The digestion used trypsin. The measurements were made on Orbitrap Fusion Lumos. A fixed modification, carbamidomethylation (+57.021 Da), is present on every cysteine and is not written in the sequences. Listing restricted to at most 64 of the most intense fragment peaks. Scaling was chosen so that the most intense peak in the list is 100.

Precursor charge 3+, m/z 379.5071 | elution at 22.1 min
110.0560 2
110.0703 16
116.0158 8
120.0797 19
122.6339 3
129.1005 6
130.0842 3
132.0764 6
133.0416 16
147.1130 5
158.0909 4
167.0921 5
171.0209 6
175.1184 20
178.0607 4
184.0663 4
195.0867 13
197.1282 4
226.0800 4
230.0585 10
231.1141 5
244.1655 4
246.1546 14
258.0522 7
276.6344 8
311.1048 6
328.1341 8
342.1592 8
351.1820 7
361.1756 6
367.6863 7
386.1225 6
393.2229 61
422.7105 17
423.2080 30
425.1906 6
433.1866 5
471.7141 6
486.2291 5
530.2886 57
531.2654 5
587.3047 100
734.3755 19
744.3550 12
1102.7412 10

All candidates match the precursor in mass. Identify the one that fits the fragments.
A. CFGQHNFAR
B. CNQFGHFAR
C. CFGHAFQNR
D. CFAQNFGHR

B.

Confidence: confident
Fragment ions: 587.3047: y5, 393.2229: y3, 530.2886: y4, 423.2080: y7-NH3++, 175.1184: y1, 120.0797: immonium F, 734.3755: y6, 133.0416: a1, 110.0703: immonium H, 246.1546: y2, 195.0867: internal GH, 258.0522: b2-NH3, 367.6863: y6++, 167.0921: internal GH-CO, 158.0909: y1-NH3